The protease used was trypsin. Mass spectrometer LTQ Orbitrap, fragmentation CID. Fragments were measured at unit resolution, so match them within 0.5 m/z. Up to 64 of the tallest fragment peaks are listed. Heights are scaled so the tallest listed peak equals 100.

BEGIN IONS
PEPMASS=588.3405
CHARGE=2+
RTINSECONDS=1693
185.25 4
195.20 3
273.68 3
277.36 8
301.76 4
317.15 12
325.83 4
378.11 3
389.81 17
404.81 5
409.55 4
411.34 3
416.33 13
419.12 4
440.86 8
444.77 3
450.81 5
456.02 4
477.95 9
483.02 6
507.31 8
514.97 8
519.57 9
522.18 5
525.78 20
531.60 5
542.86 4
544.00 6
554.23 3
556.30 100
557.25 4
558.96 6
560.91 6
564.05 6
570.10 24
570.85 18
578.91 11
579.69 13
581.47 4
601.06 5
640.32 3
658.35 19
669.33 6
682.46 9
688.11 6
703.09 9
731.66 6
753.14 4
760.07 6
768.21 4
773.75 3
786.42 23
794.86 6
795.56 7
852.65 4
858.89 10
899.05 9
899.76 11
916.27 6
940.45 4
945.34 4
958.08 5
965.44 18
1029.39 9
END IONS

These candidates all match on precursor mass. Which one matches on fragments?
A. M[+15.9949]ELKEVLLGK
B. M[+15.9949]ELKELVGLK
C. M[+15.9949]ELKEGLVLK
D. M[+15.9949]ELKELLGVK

Candidate B. Totals of matched b and y ions: 8 for A, 11 for B, 9 for C and 9 for D.

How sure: near certain
What each peak is:
786.42,y_7
658.35,y_6
416.33,y_4
317.15,y_3
899.76,y_8
1029.39,b_9
514.97,y_9 2+
916.27,b_8
640.32,y_6-H2O